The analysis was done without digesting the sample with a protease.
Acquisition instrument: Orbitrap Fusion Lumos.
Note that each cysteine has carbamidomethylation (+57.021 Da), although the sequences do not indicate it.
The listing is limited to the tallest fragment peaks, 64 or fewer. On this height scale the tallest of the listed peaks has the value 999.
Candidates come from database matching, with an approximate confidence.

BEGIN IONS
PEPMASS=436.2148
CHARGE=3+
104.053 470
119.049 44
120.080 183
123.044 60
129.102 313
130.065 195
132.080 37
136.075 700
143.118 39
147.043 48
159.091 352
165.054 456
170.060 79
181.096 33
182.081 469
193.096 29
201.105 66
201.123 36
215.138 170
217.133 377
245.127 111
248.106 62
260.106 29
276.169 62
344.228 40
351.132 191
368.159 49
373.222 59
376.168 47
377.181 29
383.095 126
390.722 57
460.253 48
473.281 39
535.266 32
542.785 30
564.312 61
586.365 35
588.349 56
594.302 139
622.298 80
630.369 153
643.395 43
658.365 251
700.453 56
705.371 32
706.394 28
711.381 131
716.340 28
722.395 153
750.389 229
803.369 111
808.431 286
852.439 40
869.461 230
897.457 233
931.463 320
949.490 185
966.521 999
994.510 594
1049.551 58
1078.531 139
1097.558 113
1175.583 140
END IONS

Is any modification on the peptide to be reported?
The answer is no.

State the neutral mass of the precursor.
1305.623 Da, i.e. (m/z − 1.00728) × 3.

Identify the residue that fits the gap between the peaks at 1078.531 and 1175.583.
The gap is 97.052, which matches proline (P), residue mass 97.053.

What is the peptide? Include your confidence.
MPFKSKGYWY
Confidence: 0.99

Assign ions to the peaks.
182.081: y1; 368.159: y2; 716.340: y5; 803.369: y6; 931.463: y7; 1078.531: y8; 1175.583: y9; 376.168: b3; 201.105: a2; 344.228: int KSK; 373.222: int PFK; 460.253: int PFKS; 535.266: int KGYW; 588.349: int PFKSK; 104.053: imm(M); 120.080: imm(F); 136.075: imm(Y); 159.091: imm(W)